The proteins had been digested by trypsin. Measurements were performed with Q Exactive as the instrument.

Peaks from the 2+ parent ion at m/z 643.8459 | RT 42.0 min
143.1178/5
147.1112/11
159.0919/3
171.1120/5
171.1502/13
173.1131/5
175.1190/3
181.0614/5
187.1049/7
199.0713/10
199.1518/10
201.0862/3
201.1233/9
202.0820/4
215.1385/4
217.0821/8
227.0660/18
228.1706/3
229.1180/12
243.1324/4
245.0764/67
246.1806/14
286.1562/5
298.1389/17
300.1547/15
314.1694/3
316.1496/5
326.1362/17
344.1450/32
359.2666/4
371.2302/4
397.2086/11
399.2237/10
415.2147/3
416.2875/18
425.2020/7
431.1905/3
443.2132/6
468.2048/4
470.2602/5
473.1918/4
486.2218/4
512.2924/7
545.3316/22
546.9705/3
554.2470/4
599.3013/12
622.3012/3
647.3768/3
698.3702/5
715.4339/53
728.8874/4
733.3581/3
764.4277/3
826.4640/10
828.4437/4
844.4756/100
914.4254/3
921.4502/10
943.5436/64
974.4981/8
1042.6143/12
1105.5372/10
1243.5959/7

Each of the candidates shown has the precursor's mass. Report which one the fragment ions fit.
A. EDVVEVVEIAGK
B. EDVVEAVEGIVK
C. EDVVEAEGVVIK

Final answer: B, EDVVEAVEGIVK. Matched fragment ions of the b and y series: 8 for A, 12 for B and 9 for C.

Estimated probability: 99%
Peak identities: internal-AV-CO 143.1178; y(1) 147.1112; internal-AV 171.1120; internal-EA 201.0862; internal-VE-CO 201.1233; a(2) 217.0821; b(2)-H2O 227.0660; y(2)-H2O 228.1706; internal-VE 229.1180; b(2) 245.0764; y(2) 246.1806; internal-VEA 300.1547; internal-DVV 314.1694; a(3) 316.1496; b(3)-H2O 326.1362; b(3) 344.1450; y(3) 359.2666; internal-VVEA 399.2237; y(4) 416.2875; b(4)-H2O 425.2020; b(4) 443.2132; y(5) 545.3316; b(5)-H2O 554.2470; y(7) 715.4339; y(8)-H2O 826.4640; y(8) 844.4756; y(9) 943.5436; y(10) 1042.6143